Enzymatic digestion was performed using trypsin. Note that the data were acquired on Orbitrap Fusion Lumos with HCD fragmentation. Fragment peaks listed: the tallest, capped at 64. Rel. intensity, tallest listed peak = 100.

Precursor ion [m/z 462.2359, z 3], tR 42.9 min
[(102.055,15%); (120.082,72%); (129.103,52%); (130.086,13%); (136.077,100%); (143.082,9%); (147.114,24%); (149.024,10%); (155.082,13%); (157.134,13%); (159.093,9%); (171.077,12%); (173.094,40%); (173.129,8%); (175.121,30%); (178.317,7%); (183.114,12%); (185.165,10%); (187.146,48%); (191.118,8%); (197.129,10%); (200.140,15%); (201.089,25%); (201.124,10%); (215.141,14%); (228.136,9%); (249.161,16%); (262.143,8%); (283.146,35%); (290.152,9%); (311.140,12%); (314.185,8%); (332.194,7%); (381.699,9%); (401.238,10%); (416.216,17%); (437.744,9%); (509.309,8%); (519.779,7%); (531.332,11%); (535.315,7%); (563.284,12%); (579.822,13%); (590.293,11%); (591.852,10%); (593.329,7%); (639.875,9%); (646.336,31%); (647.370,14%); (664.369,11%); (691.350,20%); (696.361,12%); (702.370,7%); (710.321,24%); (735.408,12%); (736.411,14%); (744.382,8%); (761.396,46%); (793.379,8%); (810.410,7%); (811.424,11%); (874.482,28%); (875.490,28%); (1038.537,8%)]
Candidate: AEFYLDTNQKR [0.90]
Modified residues: none; Elemental formula: C61H93N17O20; Calculated mass: 1383.6783 Da; Backbone bonds with an ion: 4 of 10; Observed mass: 1383.686 Da
Peak assignments: 175.121: y1+, 761.396: y6+, 874.482: y7+, 437.744: y7++, 201.089: b2+, 173.094: a2+, 102.055: imm E, 120.082: imm F, 136.077: imm Y, 875.490: y7+ isotope